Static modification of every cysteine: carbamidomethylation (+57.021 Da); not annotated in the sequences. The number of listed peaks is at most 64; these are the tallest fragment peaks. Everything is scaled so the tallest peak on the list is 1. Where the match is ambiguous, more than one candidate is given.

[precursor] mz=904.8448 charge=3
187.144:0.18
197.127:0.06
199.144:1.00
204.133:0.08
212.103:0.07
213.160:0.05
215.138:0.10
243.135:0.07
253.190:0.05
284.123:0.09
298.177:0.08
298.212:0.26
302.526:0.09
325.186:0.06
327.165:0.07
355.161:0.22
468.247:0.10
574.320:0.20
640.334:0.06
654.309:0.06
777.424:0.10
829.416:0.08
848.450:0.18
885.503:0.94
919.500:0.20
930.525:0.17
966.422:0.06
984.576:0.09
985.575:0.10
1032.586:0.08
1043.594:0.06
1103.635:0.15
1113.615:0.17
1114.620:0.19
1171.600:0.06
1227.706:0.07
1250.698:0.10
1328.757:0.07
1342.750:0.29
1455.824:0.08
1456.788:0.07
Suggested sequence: VVVPVTFTEATLGATIEVPTLGGDVVK
Confidence: 90%
Competing matches: none close
PTMs: none | Formula: C124H206N28O39 | Error: +4.7 ppm | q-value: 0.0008
Interpreted peaks: y6 = 574.320; y9 +PTL = 885.503; y10 +V = 984.576; y11 +E = 1113.615; y15 = 1455.824; b2 +VV = 199.144; b3 +V = 298.212; internal TL-CO = 187.144; internal VP = 197.127; internal TL = 215.138; internal IE = 243.135; internal PVT = 298.177; y10 isotope = 985.575; y11 isotope = 1114.620

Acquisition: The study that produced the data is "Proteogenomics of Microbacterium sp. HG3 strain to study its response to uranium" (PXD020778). The specimen is from Microbacterium sp. Sample details: strain: HG3. Enzymatic digestion was performed using trypsin. These spectra were measured on Q Exactive HF.